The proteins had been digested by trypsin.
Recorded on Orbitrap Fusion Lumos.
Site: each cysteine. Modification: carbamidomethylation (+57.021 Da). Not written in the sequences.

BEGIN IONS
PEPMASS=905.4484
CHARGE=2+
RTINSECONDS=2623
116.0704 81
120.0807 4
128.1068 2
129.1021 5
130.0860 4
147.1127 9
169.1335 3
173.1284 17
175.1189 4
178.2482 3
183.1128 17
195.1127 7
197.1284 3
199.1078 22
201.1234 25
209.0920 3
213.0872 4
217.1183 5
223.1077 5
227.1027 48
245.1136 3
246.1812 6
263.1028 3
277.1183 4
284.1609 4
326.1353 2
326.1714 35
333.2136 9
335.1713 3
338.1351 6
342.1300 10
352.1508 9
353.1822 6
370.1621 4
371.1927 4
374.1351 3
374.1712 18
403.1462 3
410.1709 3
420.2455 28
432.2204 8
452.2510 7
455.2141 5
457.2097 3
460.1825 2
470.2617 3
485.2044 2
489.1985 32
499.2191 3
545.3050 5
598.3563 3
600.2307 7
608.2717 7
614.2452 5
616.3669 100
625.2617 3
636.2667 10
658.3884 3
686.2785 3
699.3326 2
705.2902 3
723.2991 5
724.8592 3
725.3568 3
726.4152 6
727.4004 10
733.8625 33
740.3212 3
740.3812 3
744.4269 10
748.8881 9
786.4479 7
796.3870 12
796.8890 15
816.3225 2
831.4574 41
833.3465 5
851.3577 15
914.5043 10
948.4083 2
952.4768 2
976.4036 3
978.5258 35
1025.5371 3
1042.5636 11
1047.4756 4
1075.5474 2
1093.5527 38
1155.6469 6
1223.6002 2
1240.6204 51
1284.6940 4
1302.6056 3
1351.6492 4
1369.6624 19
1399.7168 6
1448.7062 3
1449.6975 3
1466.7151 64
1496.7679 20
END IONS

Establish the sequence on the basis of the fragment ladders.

The precursor is at m/z 905.4484, its charge is 2+, and its neutral mass is 1808.882 Da.

Beginning at water plus a proton (19.018), read the y ions from the C-terminus:
y1 147.1127: +128.0949 = K
y2 246.1812: +99.0685 = V
y3 333.2136: +87.0324 = S
y4 420.2455: +87.0319 = S
y6 616.3669: +196.1214 = a mass that would fit P + V
y7 744.4269: +128.0600 = Q
y8 831.4574: +87.0305 = S
y9 978.5258: +147.0684 = F
y10 1093.5527: +115.0269 = D
y11 1240.6204: +147.0677 = F
y12 1369.6624: +129.0420 = E
y13 1466.7151: +97.0527 = P
Spacing between the final y ion and MH+: 343.17 = an open gap

Reading, N- to C-terminus: [gap 343.17]PEFDFSQ[gap 196.1214]SSVK (unresolved stretches are given as masses).

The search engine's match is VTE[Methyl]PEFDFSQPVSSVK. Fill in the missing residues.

343.17 = VTE[Methyl] (calculated 343.174)
196.1214 = PV (calculated 196.121)
Peptide mass: 1808.883 Da (calculated).

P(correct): 0.90
Fragment ions: 616.3669 y6, 1466.7151 y13, 1240.6204 y11, 227.1027 int. PE, 831.4574 y8, 1093.5527 y10, 326.1714 b3-H2O, 978.5258 y9, 733.8625 y13^2, 489.1985 int. PEFD, 420.2455 y4, 201.1234 b2, 199.1078 int. PE-CO, 1369.6624 y12, 374.1712 int. PEF, 183.1128 b2-H2O, 173.1284 a2, 796.8890 y14-H2O^2 13C, 796.3870 y14-H2O^2, 727.4004 y7-NH3, 636.2667 int. PEFDF, 744.4269 y7, 333.2136 y3, 352.1508 int. E[Methyl]PE-H2O, 147.1127 y1, 246.1812 y2, 726.4152 y7-H2O, 217.1183 int. TE[Methyl]-CO, 129.1021 y1-H2O, 723.2991 int. PEFDFS, 284.1609 int. PVS, 371.1927 int. PVSS, 370.1621 int. E[Methyl]PE, 130.0860 y1-NH3, 120.0807 F immonium, 277.1183 int. EF, 1351.6492 y12-H2O, 725.3568 y13-H2O^2 13C, 169.1335 int. PV-CO, 245.1136 int. TE[Methyl], 263.1028 int. FD, 724.8592 y13-H2O^2, 1449.6975 y13-NH3, 1448.7062 y13-H2O, 470.2617 int. PVSSV, 209.0920 int. PE-H2O, 598.3563 y6-H2O, 197.1284 int. PV, 410.1709 int. FDF, 1223.6002 y11-NH3, 699.3326 b6-H2O, 1075.5474 y10-H2O